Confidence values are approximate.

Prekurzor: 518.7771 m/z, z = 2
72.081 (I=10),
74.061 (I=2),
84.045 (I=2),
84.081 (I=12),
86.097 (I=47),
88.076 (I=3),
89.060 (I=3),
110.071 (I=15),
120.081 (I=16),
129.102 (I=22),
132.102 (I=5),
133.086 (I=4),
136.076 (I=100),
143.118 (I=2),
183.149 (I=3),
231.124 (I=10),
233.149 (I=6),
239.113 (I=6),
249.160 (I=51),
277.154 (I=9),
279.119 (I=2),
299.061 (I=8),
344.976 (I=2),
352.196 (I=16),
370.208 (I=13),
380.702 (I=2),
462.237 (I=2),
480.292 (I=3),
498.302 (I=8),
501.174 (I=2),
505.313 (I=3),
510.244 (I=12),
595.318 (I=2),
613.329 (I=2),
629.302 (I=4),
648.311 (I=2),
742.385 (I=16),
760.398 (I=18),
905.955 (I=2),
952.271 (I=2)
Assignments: 132.102 is y1 +L, 233.149 is y2 +T, 370.208 is y3 +H, 498.302 is y4 +K, 613.329 is y5 +D, 760.398 is y6 +F, 380.702 is y6^2, 277.154 is b2 +YL, 352.196 is y3-H2O, 480.292 is y4-H2O, 595.318 is y5-H2O, 742.385 is y6-H2O, 249.160 is a2, 239.113 is int. HT, 74.061 is Imm-T, 84.081 is Imm-K-NH3, 86.097 is Imm-L/I, 110.071 is Imm-H, 120.081 is Imm-F, 136.076 is Imm-Y
Proposed peptide: YLFDKHTL, 0.99
Modified residues: none | Calculated monoisotopic mass: 1035.5389 Da | Precursor mass error: +0.7 ppm | Explained intensity: 78% | Source protein: Ferritin heavy chain (FTH1, P02794) | Residues: 169-176 | Taxon: Homo sapiens | Measured neutral mass: 1035.540 Da

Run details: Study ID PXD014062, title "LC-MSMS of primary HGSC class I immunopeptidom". Sample organism: Homo sapiens. The peptides were not produced by a protease digestion step. Acquired on Q Exactive HF.